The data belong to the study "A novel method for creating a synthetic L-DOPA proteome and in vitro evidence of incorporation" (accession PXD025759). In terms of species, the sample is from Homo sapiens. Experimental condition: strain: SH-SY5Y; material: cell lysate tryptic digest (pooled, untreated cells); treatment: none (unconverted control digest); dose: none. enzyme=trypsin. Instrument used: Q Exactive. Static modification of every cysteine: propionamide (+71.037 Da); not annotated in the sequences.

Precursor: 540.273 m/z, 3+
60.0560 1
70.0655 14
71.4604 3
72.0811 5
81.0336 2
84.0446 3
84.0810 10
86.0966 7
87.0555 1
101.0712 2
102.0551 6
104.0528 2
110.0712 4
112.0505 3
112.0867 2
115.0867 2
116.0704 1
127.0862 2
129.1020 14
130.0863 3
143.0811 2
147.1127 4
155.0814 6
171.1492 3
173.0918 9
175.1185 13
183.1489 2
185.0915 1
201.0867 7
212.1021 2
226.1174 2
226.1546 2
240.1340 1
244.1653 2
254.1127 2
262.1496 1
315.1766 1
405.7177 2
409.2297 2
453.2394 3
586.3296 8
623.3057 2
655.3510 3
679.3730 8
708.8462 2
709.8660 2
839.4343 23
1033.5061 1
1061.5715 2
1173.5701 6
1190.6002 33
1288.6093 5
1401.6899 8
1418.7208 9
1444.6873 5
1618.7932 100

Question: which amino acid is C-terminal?
Arginine (R)

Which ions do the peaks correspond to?
imm. P 70.0655; imm. E-H2O 84.0446; imm. L/I 86.0966; imm. E 102.0551; imm. H 110.0712; imm. R-NH3 112.0867; a2 173.0918; y1 175.1185; b2 201.0867; y3 409.2297; y8^2 453.2394; y6 679.3730; y12^2 709.8660; y9 1061.5715; y10 1190.6002; y11-NH3 1288.6093; y12-NH3 1401.6899; y12 1418.7208; b13 1444.6873; precursor 1618.7932

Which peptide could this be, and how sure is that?
AELDERPEGGRPHR
Probability correct: 99%

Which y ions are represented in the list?
y1, y3, y6, y8, y9, y10 and y12.

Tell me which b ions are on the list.
b2 and b13.

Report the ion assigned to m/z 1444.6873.
m/z 1444.6873 is b13: the first 13 residues (AELDERPEGGRPH), charge 1+.

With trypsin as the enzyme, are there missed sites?
No.